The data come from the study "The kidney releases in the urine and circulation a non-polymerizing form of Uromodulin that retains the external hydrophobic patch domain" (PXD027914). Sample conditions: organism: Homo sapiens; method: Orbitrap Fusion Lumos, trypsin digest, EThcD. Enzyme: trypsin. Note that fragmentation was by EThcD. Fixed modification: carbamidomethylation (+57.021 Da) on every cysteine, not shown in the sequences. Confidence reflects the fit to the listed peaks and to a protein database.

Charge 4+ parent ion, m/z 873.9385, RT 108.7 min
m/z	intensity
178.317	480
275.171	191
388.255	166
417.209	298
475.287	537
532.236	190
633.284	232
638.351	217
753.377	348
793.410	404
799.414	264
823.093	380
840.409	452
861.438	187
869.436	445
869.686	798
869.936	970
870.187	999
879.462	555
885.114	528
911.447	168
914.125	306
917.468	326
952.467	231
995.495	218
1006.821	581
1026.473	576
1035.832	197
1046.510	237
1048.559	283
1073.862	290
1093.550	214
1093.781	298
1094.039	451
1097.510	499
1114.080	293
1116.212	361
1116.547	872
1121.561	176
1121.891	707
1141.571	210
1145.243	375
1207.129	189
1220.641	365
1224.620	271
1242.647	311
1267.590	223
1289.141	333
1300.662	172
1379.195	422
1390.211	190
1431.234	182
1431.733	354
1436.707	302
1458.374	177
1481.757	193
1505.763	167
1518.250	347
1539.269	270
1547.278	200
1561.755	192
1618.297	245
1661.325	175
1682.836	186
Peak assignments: y2 +QK = 275.17; y3 +L = 388.26; y4 +S = 475.29; y5 +Y = 638.35; y6 +D = 753.38; y7 +S = 840.41; y8 +A = 911.45; y9 +D = 1026.47; y10 +A = 1097.51; y28 2+ = 1547.28; z18 2+ = 995.50; z20 2+ +VP = 1093.55; z22 2+ +YV = 1224.62; z23 2+ +E = 1289.14; z26 2+ +VKG = 1431.23; z27 2+ +T = 1481.76; z28 2+ +D = 1539.27; z31 3+ +VAD = 1121.56; b22 3+ = 799.41; b23 3+ +A = 823.09; b24 3+ +D = 861.44; b25 3+ +A = 885.11; b26 3+ +S = 914.13; b27 3+ +D = 952.47; b28 3+ +Y = 1006.82; b29 3+ +S = 1035.83; b31 3+ +LQ = 1116.21; c4 = 417.21; c5 +D = 532.24; c6 +T = 633.28; c9 +VKG = 917.47; c10 +E = 1046.51; c16 2+ = 879.46; c19 2+ +QPI = 1048.56; c22 2+ +M(ox)AV = 1207.13; c23 2+ +A = 1242.65; c26 2+ +DAS = 1379.20; c27 2+ +D = 1436.71; c28 2+ +Y = 1518.25; c29 2+ +S = 1561.76; c30 2+ +L = 1618.30; c31 3+ +Q = 1121.89; p-H2O 4+ = 869.44; p-NH3 4+ = 869.69; p-NH3 4+ 13C = 869.94; p-NH3 4+ 13C2 = 870.19; b31 3+ 13C = 1116.55; z26 2+ 13C = 1431.73
Putative peptide: NVADDTVKGEYVVPRPQPIM(ox)AVADASDYSLQK
Probability correct: 0.99
Next best: none close
Modifications: oxidation on M20
Formula: C152H242N40O52S
Theoretical neutral mass: 3491.7242 Da
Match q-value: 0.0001